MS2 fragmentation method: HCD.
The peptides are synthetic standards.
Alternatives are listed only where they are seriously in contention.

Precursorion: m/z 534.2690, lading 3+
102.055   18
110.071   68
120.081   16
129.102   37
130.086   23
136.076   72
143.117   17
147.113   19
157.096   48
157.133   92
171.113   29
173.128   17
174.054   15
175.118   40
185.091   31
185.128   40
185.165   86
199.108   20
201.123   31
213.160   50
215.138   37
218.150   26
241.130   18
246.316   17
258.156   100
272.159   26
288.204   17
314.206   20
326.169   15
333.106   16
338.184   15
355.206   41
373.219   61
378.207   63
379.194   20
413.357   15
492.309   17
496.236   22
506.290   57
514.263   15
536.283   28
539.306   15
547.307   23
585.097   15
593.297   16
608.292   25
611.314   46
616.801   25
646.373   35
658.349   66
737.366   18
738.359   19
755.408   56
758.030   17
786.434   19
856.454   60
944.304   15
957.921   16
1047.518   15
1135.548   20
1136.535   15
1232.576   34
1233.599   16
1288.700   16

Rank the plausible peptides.
ALSPPPSVDSNYPTR, very strong

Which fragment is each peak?
136.076: immonium Y, 157.133: a2, 175.118: y1, 185.128: b2, 258.156: y2-H2O, 272.159: b3, 355.206: y3-H2O, 373.219: y3, 496.236: int PPSVD, 536.283: y4, 608.292: y11-NH3^2, 616.801: y11^2, 737.366: y6, 1047.518: b11-H2O, 1135.548: y10, 1232.576: y11

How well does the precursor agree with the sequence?
The computed m/z is 534.2704; the error is therefore -2.6 ppm.

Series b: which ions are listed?
b2 and b3.

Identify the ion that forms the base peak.
The peak at m/z 258.156 comes from y2-H2O, that is, the last 2 residues (TR), charge 1+ after loss of water.